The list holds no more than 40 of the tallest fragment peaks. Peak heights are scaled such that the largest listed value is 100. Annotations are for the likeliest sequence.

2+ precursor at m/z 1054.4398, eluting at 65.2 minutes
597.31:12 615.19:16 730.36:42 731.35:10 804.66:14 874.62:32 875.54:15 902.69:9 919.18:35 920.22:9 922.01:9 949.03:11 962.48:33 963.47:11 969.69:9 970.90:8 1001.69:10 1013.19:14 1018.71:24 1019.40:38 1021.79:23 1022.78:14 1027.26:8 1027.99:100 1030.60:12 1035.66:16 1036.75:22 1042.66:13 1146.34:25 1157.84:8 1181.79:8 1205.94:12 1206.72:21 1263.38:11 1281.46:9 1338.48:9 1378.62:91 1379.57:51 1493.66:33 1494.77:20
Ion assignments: y8 = 962.48, y11 = 1281.46, y12 = 1378.62, y13 = 1493.66, b5 = 615.19, b6 = 730.36, b10 = 1146.34, b5-H2O = 597.31, b6 M+1 = 731.35, y8 M+1 = 963.47, y12 M+1 = 1379.57, y13 M+1 = 1494.77
Possible identities:
1) DPESWDPGYVSSFTDSYR (prob. 90%)
PTMs: none; Theoretical neutral mass: 2106.8807 Da; Mass error: -7.4 ppm; Matched intensity: 41%; Protein match: Serine/threonine-protein kinase LMTK1 (Aatk, Q80YE4); Residues: 688-705; Measured neutral mass: 2106.865 Da

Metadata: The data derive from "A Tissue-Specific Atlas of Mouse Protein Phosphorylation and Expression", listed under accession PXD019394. Sample species: Mus musculus. Sample details: run type: fraction series; material: brain; extract: whole proteome, in-gel tryptic digest; fraction: 3. Digested with trypsin. Fragment spectra were generated by CID and measured on LTQ Orbitrap. Fragment m/z values are accurate only to about 0.5.